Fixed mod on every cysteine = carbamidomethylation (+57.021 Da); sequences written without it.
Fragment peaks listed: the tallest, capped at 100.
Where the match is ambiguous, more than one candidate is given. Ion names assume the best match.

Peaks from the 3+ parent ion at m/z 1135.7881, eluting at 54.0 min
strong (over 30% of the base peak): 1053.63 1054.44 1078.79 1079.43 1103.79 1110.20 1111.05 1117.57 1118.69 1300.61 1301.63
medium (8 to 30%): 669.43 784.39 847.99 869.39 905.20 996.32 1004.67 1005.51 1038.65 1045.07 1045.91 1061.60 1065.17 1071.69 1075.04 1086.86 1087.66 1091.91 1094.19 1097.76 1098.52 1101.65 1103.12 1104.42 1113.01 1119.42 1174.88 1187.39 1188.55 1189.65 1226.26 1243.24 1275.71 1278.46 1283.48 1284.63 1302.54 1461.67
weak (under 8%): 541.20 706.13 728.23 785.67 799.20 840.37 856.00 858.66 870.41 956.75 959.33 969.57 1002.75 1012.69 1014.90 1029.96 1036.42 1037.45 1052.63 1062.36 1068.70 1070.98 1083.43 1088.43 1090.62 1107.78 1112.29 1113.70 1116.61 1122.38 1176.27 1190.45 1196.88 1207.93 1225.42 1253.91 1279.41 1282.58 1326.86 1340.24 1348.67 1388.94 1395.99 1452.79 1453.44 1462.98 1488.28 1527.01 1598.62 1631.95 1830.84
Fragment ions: 728.23 [b7], 856.00 [y15-H3PO4++], 869.39 [y7], 870.41 [y7 iso1], 905.20 [y15++], 969.57 [y16++], 1004.67 [y18-H3PO4++ or y17++], 1036.42 [y8], 1053.63 [y18++], 1103.12 [parent-H3PO4+++], 1110.20 [y19++], 1174.88 [y20++], 1187.39 [b11], 1275.71 [y22++], 1278.46 [y10], 1279.41 [y10 iso1], 1282.58 [b12-H2O], 1283.48 [b12-NH3], 1284.63 [b12-NH3 iso1], 1300.61 [b12]
Interpretation: QADVADQQTTELPAENGETENQS(ph)PAS(ph)EEEK
Estimated confidence: 0.60
Close rivals: QADVADQQTTELPAENGET(ph)ENQS(ph)PASEEEK (0.20); QADVADQQTTELPAENGET(ph)ENQSPAS(ph)EEEK (0.05)
Neutral mass: 3404.342 Da

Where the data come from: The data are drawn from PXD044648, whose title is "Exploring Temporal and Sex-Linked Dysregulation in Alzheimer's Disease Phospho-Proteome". The analysed material came from Mus musculus. Recorded for this sample: material: hippocampus; time: 9 months of age; extract: TiO2-enriched phosphopeptides. Enzyme used for proteolysis: trypsin. The fragmentation method was CID, and the measurements were made on LTQ Orbitrap Elite. The fragment scans are low resolution (about ±0.5 m/z).